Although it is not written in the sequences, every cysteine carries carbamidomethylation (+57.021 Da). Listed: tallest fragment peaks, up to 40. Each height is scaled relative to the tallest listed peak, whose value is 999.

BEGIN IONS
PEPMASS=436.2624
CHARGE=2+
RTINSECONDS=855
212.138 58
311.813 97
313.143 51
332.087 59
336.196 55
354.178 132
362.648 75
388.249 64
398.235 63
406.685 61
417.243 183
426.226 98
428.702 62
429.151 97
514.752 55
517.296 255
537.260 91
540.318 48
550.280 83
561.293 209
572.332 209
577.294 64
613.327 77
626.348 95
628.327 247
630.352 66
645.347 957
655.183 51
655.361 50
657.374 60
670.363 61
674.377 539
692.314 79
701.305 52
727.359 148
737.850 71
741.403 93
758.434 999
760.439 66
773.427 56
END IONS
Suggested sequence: ILQELQK
Confidence: 90%
Could also be: none
Molecular formula: C39H70N10O12; Monoisotopic mass: 870.5175 Da; Error: -8.3 ppm; Bonds covered: 4 of 6; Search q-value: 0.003; Protein: Enoyl reductase (ER) domain-containing protein (PDIGIT_LOCUS5466, A0A9W4UCK2); Protein positions: 332-338; Residues whose order the peaks leave open: L5-K7
Annotated peaks: 388.249 y3; 517.296 y4; 645.347 y5; 758.434 y6; 628.327 y5-NH3; 741.403 y6-NH3

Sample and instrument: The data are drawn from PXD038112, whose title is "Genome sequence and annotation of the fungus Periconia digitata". The specimen is from Periconia digitata. Recorded for this sample: strain: Y3 (CNCM I-4278); material: mycelium. The proteins underwent trypsin digestion. The instrument used was timsTOF Pro.